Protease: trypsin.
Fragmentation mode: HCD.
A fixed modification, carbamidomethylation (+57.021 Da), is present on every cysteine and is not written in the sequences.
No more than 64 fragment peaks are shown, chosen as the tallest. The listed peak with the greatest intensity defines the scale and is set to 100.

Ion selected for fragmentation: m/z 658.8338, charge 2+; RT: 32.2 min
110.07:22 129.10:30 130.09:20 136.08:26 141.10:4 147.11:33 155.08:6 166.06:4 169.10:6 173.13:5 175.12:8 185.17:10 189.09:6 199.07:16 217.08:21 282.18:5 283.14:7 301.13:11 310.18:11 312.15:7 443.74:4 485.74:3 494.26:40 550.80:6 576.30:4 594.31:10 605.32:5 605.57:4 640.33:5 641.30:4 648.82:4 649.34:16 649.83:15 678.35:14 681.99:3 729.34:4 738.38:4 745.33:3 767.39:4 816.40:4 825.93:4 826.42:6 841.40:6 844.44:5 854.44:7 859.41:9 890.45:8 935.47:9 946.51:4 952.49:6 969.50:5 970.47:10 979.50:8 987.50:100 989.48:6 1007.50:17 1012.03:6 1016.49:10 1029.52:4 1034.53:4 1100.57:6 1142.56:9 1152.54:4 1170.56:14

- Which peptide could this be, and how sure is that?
  ESIPNRFYYK
P(correct): 99%

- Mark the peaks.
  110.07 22 unknown
129.10 30 y1-H2O
130.09 20 y1-NH3
136.08 26 immonium Y
141.10 4 unknown
147.11 33 y1
155.08 6 unknown
166.06 4 unknown
169.10 6 unknown
173.13 5 unknown
175.12 8 unknown
185.17 10 unknown
189.09 6 a2
199.07 16 b2-H2O
217.08 21 b2
282.18 5 unknown
283.14 7 unknown
301.13 11 unknown
310.18 11 y2
312.15 7 b3-H2O
443.74 4 unknown
485.74 3 y7-NH3 2+
494.26 40 y7 2+
550.80 6 y8 2+
576.30 4 unknown
594.31 10 y9 2+
605.32 5 unknown
605.57 4 unknown
640.33 5 unknown
641.30 4 unknown
648.82 4 unknown
649.34 16 unknown
649.83 15 precursor-H2O 2+
678.35 14 unknown
681.99 3 unknown
729.34 4 unknown
738.38 4 unknown
745.33 3 unknown
767.39 4 unknown
816.40 4 unknown
825.93 4 unknown
826.42 6 b7-H2O
841.40 6 internal-PNRFYY
844.44 5 b7
854.44 7 unknown
859.41 9 unknown
890.45 8 y6
935.47 9 unknown
946.51 4 unknown
952.49 6 unknown
969.50 5 unknown
970.47 10 y7-NH3
979.50 8 a8
987.50 100 y7
989.48 6 b8-H2O
1007.50 17 b8
1012.03 6 unknown
1016.49 10 unknown
1029.52 4 unknown
1034.53 4 unknown
1100.57 6 unknown
1142.56 9 a9
1152.54 4 b9-H2O
1170.56 14 b9

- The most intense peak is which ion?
  The signal at m/z 987.50 corresponds to y7, namely the last 7 residues (PNRFYYK), charge 1+.

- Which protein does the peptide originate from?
  Glycerophosphocholine cholinephosphodiesterase ENPP6 (Enpp6, Q8BGN3, Mus musculus), residues 302 to 311.

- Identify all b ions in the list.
  b2, b7, b8 and b9.